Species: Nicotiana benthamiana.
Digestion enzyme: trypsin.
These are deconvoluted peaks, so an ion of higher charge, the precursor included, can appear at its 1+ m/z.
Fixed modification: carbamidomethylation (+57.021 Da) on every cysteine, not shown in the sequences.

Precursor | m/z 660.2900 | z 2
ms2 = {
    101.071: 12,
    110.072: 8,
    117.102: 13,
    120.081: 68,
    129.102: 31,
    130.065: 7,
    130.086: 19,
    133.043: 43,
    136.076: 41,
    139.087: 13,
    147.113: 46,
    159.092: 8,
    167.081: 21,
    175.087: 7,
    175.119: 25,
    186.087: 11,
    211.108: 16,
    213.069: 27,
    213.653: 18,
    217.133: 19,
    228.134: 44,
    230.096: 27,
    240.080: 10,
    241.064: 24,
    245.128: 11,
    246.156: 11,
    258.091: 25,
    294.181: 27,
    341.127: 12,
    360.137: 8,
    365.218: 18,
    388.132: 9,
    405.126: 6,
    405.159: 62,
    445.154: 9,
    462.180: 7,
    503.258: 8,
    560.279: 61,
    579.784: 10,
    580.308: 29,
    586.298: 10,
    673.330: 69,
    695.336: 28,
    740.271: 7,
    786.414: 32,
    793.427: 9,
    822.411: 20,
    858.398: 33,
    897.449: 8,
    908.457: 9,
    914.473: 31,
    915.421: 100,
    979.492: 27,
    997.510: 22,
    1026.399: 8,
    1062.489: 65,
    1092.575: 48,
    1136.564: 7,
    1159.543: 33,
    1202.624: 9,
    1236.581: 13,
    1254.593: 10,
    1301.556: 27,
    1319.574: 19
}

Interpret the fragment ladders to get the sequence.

Precursor (2+) at m/z 660.2900: neutral mass 1318.565 Da.

y series from the C-terminal end, starting value H2O + H+ (19.018):
y1 147.113: +128.095 = K
y2 294.181: +147.068 = F
y3 365.218: +71.037 = A
y5 580.308: +215.090 = a gap (could be N + T, or Q + S, in either order)
y6 695.336: +115.028 = D
y7 858.398: +163.062 = Y
y8 915.421: +57.023 = G
y9 1062.489: +147.068 = F
y10 1159.543: +97.054 = P
Taking the last y ion from MH+ leaves 160.03 = C(+57.02)

b series read N-terminus first; origin at a proton (1.007):
b2 258.091: +257.084 = a gap (could be C(+57.02) + P, or E + Q, in either order)
b3 405.159: +147.068 = F
b4 462.180: +57.021 = G
b6 740.271: +278.091 = a gap (could be D + Y, or F + M, or M + M(+15.99), in either order)
b? 1026.399: +286.128 = an unassigned stretch
Delta mass, final b ion to full peptide (MH+ minus water): 275.16 = a gap (could be F + K, in either order)

Sequence with mass gaps: CPFGYD<215.090>AFK.

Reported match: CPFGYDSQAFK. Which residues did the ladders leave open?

215.090 Da is SQ, whose residues add up to 215.091.
Whole peptide: calculated 1318.565 Da, measured 1318.565.

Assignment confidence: secure
Peak assignments:
y8: 915.42
Imm-F: 120.08
y9: 1062.49
b3: 405.16
y1: 147.11
a1: 133.04
Imm-Y: 136.08
y10: 1159.54
y7: 858.40
y1-H2O: 129.10
y5: 580.31
y6: 695.34
y2: 294.18
a2: 230.10
b2: 258.09
internal-PF-CO: 217.13
prec: 1319.57
y1-NH3: 130.09
y3: 365.22
Imm-Q: 101.07
internal-PF: 245.13
b2-H2O: 240.08
b9: 1026.40
b6: 740.27
b4: 462.18